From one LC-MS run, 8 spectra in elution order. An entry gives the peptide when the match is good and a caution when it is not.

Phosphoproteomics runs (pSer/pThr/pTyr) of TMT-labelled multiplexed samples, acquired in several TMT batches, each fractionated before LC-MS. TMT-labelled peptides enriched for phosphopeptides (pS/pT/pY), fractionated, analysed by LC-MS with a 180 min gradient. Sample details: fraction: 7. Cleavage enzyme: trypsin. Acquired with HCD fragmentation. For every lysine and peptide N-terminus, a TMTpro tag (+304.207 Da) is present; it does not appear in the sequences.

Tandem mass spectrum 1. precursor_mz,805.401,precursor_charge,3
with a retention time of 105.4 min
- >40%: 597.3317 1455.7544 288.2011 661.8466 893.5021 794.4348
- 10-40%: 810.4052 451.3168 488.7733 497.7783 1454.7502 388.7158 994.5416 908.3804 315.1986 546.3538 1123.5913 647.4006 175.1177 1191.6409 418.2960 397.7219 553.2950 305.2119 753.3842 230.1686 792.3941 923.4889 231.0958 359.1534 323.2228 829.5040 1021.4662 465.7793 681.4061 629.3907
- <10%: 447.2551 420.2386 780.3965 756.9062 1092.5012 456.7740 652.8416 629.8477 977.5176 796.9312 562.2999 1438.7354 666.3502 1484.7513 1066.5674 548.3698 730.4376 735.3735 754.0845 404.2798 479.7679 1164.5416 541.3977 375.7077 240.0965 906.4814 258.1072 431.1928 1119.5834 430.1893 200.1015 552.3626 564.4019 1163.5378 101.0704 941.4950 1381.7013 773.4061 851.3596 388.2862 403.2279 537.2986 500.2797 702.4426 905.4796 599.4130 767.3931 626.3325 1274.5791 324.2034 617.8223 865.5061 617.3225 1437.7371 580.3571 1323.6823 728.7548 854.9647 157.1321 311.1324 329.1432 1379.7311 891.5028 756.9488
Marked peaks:
ion	m/z
y1	175.1177
y2	288.2011
y3	403.2279
y4	500.2797
y5	597.3317
y7	851.3596
y8	908.3804
y9	1021.4662
y10	1092.5012
y11	1163.5378
b1	418.2960
b2	546.3538
b3	647.4006
b4	794.4348
b5	893.5021
b6	994.5416
b7	1123.5913
y6-98	666.3502
y7-98	753.3842
y8-98	810.4052
y9-98	923.4889
y12-17	1274.5791
b3-18	629.3907
b4-64	730.4376
b5-64	829.5040
b6-17	977.5176
a5	865.5061
int QA	200.1015
int TE	231.0958
int EQ-18	240.0965
int EQ	258.1072
int EQA-18	311.1324
int EQA	329.1432
int TEQ	359.1534
int TEQA	430.1893
imm(Q)	101.0704
tag ion	305.2119
y11 isotope	1164.5416
Putative IDs:
1) IQTM[Oxidation]VTEQAALGSS[Phospho]PPDLR, 95%
Intensity explained: 48% | Neutral mass: 2413.181 Da

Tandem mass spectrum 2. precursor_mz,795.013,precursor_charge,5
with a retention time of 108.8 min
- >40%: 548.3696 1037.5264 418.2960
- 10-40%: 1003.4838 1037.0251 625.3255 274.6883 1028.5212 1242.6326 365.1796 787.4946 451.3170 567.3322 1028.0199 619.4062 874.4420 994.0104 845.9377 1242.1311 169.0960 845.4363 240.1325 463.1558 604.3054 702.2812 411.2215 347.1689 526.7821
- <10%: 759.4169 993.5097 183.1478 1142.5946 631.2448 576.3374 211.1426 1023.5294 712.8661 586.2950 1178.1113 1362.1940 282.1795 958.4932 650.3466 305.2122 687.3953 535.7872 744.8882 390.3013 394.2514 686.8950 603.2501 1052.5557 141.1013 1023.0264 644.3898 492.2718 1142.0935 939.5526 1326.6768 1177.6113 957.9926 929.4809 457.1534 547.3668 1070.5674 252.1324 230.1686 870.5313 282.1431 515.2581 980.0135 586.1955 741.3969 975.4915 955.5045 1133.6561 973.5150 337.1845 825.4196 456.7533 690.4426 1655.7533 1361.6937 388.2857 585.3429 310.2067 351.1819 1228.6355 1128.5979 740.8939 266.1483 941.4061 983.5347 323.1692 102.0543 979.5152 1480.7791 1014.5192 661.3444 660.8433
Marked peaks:
ion	m/z
y1	451.3170
y2	548.3696
y2^2	274.6883
y3	619.4062
y3^2	310.2067
y4	690.4426
y5	787.4946
y5^2	394.2514
y9^2	625.3255
y10^2	660.8433
y12^2	744.8882
b1	418.2960
b3	644.3898
b4	759.4169
b5	874.4420
b6	1003.4838
b10^2	712.8661
b13^2	845.4363
b15^2	929.4809
b16^2	957.9926
b17^2	993.5097
b18^2	1037.0251
b20^2	1142.0935
b21^2	1177.6113
b22^2	1242.1311
b25^2	1361.6937
y6-98	870.5313
y7-18	1037.5264
y9-98^2	576.3374
b18-18^2	1028.0199
b18-17^2	1028.5212
a1	390.3013
a6	975.4915
int PA-28	141.1013
int PA	169.0960
int PL-28	183.1478
int PL	211.1426
int APA	240.1325
int PPA	266.1483
int PPS	282.1431
int PLA	282.1795
int PAPA	337.1845
int PLAE	411.2215
int PEDD	457.1534
int PPST[Phospho]	463.1558
int PEDDE	586.1955
int PPST[Phospho]PA	631.2448
imm(E)	102.0543
tag ion	305.2122
y10^2 isotope	661.3444
b13^2 isotope	845.9377
b16^2 isotope	958.4932
b17^2 isotope	994.0104
b20^2 isotope	1142.5946
b21^2 isotope	1178.1113
b22^2 isotope	1242.6326
b25^2 isotope	1362.1940
Putative IDs:
1) LPEDDEPPARPPAPAGASPLAEPAAPPST[Phospho]PAAPK, 85%
2) LPEDDEPPARPPAPAGASPLAEPAAPPS[Phospho]TPAAPK, 15%
Intensity explained: 77% | Neutral mass: 3970.029 Da

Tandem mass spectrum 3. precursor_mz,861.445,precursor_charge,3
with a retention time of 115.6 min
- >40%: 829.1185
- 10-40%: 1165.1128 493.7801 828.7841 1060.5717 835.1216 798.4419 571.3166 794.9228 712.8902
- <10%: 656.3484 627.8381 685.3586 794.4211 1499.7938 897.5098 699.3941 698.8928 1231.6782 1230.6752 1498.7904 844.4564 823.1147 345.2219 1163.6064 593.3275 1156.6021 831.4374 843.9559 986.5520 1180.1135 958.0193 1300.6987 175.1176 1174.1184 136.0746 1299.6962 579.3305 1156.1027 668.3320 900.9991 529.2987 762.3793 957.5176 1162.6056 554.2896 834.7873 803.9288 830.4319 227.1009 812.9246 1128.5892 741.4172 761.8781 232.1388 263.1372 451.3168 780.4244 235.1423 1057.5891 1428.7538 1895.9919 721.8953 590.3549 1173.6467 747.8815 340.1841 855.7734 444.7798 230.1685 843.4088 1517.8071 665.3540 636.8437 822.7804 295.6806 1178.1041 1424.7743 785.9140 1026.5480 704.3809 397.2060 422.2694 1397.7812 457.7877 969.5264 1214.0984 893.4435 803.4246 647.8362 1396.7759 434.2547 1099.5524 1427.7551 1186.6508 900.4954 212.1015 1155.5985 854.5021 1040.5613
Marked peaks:
ion	m/z
y1	175.1176
y2	232.1388
y3	345.2219
y5	571.3166
y6	685.3586
y7	798.4419
y8	897.5098
y9	1060.5717
y10	1173.6467
y11	1230.6752
b1	434.2547
b2	590.3549
b2^2	295.6806
b6	986.5520
b6^2	493.7801
b7	1057.5891
b7^2	529.2987
b8^2	593.3275
b11^2	761.8781
b12^2	843.4088
y5-17	554.2896
y6-17	668.3320
y7-18	780.4244
y12-98	1299.6962
y13-98	1427.7551
y14-98	1498.7904
b4-17	741.4172
b5-17	854.5021
b6-17	969.5264
b7-17	1040.5613
b9-98^2	627.8381
b10-98^2	656.3484
b11-98	1424.7743
b11-98^2	712.8902
b12-98^2	794.4211
b13-98^2	843.9559
b14-98^2	900.4954
b15-98^2	957.5176
parent-98^3	828.7841
parent-17^3	855.7734
int NP	212.1015
int PE	227.1009
int YV-28	235.1423
int YV	263.1372
int PEL	340.1841
int PALD	397.2060
imm(Y)	136.0746
b11^2 isotope	762.3793
b12-98^2 isotope	794.9228
b13-98^2 isotope	844.4564
b15-98^2 isotope	958.0193
y11 isotope	1231.6782
y12-98 isotope	1300.6987
y13-98 isotope	1428.7538
y14-98 isotope	1499.7938
Putative IDs:
1) ERPALDAQS[Phospho]GIYVINPELGR, 99%
Intensity explained: 53% | Neutral mass: 2581.313 Da

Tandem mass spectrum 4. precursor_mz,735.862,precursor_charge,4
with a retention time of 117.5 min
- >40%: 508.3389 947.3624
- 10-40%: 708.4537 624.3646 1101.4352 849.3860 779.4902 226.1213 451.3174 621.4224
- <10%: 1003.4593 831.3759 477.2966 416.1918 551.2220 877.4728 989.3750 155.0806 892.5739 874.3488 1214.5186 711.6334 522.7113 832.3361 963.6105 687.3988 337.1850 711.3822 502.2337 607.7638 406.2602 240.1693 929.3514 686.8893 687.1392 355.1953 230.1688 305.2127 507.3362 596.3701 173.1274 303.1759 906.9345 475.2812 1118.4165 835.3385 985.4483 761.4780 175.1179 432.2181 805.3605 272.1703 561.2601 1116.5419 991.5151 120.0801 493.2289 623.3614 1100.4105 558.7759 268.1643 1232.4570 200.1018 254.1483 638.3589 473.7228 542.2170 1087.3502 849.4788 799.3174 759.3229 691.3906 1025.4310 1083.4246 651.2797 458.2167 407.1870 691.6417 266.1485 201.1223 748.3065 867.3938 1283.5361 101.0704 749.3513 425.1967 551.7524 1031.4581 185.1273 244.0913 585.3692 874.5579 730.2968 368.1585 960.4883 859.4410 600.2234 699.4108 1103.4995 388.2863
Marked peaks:
ion	m/z
y1	451.3174
y2	508.3389
y3	621.4224
y4	708.4537
y5	779.4902
y6	892.5739
y7	963.6105
b1	406.2602
b5	832.3361
b6	947.3624
b8	1101.4352
b9	1214.5186
y5-18	761.4780
y6-18	874.5579
b2-98	475.2812
b6-98	849.3860
b6-18	929.3514
b8-98	1003.4593
b8-18	1083.4246
b9-98	1116.5419
b10-18	1283.5361
int PG	155.0806
int LS-28	173.1274
int AL	185.1273
int AQ	200.1018
int LS	201.1223
int PGL	268.1643
int PGLS	355.1953
imm(Q)	101.0704
tag ion	305.2127
Putative IDs:
1) TS[Phospho]GSDDPGLSSSTDSAQALASLGK, 50%
2) TSGS[Phospho]DDPGLSSSTDSAQALASLGK, 45%
Neutral mass: 2939.419 Da

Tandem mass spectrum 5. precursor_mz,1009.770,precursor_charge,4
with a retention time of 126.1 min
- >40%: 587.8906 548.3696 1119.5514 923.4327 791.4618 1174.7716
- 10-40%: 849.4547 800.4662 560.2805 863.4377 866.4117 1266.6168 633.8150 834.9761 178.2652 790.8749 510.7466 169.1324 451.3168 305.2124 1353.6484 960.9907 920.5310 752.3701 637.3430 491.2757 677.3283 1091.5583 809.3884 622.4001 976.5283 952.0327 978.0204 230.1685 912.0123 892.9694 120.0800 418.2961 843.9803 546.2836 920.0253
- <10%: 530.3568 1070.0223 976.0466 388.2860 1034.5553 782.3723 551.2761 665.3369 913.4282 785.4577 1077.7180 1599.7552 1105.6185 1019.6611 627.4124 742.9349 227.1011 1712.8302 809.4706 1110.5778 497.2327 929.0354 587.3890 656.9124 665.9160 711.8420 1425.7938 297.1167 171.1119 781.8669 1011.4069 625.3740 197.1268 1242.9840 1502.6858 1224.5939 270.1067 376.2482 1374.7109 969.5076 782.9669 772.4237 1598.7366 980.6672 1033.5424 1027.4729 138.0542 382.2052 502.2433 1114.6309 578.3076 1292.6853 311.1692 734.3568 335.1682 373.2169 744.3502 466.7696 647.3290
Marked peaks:
ion	m/z
y1	451.3168
y2	548.3696
y3	980.6672
y4	1077.7180
y5	1174.7716
y5^2	587.8906
y8^2	772.4237
y10^2	849.4547
y11^2	892.9694
y13^2	978.0204
b1	376.2482
b2	491.2757
b3	578.3076
b4	665.3369
b5	752.3701
b6	809.3884
b7	866.4117
b8	923.4327
b10	1119.5514
b11	1266.6168
b12	1353.6484
b15	1598.7366
y2-18	530.3568
y6-98^2	622.4001
y7-98^2	665.9160
y10-98^2	800.4662
y11-98^2	843.9803
y13-98^2	929.0354
y13-17^2	969.5076
y14-17^2	1033.5424
b4-18	647.3290
b5-18	734.3568
a4	637.3430
a10	1091.5583
int PV-28	169.1324
int GI	171.1119
int PV	197.1268
int PGD	270.1067
int GGPV	311.1692
int PPK	627.4124
imm(F)	120.0800
tag ion	305.2124
Putative IDs:
1) ADSSSGGGPVFSSTGILEQGLSPGDSS[Phospho]PPKPK, 95%
Intensity explained: 56% | Neutral mass: 4035.051 Da

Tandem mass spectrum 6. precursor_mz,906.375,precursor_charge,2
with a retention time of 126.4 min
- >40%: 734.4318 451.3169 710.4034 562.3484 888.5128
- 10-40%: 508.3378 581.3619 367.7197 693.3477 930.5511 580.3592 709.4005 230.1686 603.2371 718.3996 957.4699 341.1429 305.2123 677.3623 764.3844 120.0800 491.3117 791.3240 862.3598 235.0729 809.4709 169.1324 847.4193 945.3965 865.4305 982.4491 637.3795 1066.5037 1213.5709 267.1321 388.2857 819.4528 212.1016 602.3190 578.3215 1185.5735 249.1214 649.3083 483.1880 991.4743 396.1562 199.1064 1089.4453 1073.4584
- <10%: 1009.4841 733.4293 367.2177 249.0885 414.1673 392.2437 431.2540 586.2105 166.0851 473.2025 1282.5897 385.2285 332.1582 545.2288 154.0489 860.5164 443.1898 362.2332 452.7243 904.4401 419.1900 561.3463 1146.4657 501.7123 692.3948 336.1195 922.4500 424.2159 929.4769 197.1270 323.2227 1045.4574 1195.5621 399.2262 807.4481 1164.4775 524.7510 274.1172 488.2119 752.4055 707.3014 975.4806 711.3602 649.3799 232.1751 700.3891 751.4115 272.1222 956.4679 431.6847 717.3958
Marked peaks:
ion	m/z
y1	166.0851
y2	267.1321
y3	414.1673
b1	362.2332
b4	791.3240
b5	862.3598
b9	1164.4775
y2-18	249.1214
y3-18	396.1562
y4-18	483.1880
b2-98	431.2540
b3-98	578.3215
b4-98	693.3477
b5-98	764.3844
b6-98	865.4305
b6-18	945.3965
b7-98	922.4500
b8-98	1009.4841
b8-18	1089.4453
b9-98	1066.5037
b9-18	1146.4657
b10-98	1213.5709
int SM[Oxidation]T	336.1195
imm(F)	120.0800
tag ion	305.2123
Putative IDs:
1) GS[Phospho]FDATGSGFSM[Oxidation]TF, 99%
Intensity explained: 22% | Neutral mass: 1810.735 Da

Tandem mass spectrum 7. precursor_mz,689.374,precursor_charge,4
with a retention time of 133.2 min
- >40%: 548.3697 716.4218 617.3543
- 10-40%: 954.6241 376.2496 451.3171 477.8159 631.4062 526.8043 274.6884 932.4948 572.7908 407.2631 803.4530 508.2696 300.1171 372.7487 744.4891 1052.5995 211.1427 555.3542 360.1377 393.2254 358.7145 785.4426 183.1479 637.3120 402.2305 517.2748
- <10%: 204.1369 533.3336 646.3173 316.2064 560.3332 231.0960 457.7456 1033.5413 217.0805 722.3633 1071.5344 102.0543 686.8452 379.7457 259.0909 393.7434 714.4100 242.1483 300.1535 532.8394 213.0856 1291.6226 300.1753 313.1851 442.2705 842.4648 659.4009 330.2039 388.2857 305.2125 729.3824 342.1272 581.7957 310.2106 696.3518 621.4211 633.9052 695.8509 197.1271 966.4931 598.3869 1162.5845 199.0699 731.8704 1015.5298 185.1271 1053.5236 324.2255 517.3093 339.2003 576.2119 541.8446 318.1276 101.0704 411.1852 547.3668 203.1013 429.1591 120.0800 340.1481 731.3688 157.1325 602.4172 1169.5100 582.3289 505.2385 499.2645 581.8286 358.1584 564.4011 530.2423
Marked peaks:
ion	m/z
y1	451.3171
y2	548.3697
y2^2	274.6884
y3	729.3824
y4	842.4648
y6	1052.5995
y6^2	526.8043
b1	376.2496
b3	560.3332
b4	617.3543
b5	716.4218
b6	803.4530
b7	932.4948
b8	1033.5413
b9	1162.5845
b10	1291.6226
y3-98	631.4062
y3-98^2	316.2064
y4-98	744.4891
y4-98^2	372.7487
y6-98	954.6241
y6-98^2	477.8159
y7-98^2	541.8446
y7-18^2	581.8286
y8-98^2	598.3869
y9-98^2	633.9052
b6-18	785.4426
b8-18	1015.5298
int AL-28	157.1325
int PL-28	183.1479
int AL	185.1271
int SE-18	199.0699
int ET-28	203.1013
int PL	211.1427
int ET-18	213.0856
int SE	217.0805
int ET	231.0960
int LQ	242.1483
int EE	259.0909
int SET-18	300.1171
int EVA	300.1535
int ALQ	313.1851
int SET	318.1276
int PLL	324.2255
int LQP	339.2003
int EEV-18	340.1481
int ETE-18	342.1272
int EEV	358.1584
int ETE	360.1377
int PLLT[Phospho]	505.2385
imm(Q)	101.0704
imm(E)	102.0543
tag ion	305.2125
y7-18^2 isotope	582.3289
Putative IDs:
1) APSGVSETEEVALQPLLT[Phospho]PK, 99%
Intensity explained: 70% | Neutral mass: 2753.467 Da

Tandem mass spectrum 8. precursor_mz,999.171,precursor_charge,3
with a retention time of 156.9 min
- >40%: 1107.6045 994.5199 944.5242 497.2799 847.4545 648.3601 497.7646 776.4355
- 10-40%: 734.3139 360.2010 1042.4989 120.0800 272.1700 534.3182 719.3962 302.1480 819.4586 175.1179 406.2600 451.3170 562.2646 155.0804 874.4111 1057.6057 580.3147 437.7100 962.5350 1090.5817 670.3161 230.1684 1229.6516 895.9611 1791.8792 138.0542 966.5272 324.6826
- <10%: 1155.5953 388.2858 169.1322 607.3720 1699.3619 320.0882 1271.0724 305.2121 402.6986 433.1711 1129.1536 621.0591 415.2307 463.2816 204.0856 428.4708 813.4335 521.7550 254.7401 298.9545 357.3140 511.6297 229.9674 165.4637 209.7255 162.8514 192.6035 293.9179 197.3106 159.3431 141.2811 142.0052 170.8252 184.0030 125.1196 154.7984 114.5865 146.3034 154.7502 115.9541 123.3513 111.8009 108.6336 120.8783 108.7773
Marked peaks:
ion	m/z
y1	175.1179
y2	272.1700
y4	497.2799
y7	874.4111
y7^2	437.7100
y9	1042.4989
y9^2	521.7550
y10	1155.5953
b1	406.2600
b2	463.2816
b3	534.3182
b4	648.3601
b5	719.3962
b6	847.4545
b7	994.5199
b8	1107.6045
y5-98	580.3147
y7-98	776.4355
y9-98	944.5242
y10-98	1057.6057
y12-98	1229.6516
y17-98^2	895.9611
b8-17	1090.5817
a6	819.4586
a7	966.5272
int PG	155.0804
int PGF	302.1480
int M[Oxidation]GD	320.0882
int FLPG	415.2307
int LM[Oxidation]GD	433.1711
int PGFLM[Oxidation]	562.2646
imm(F)	120.0800
tag ion	305.2121
Putative IDs:
1) TGANAQFLPGFLM[Oxidation]GDLPAPVT[Phospho]PQPR, 99%
Intensity explained: 65% | Neutral mass: 2994.491 Da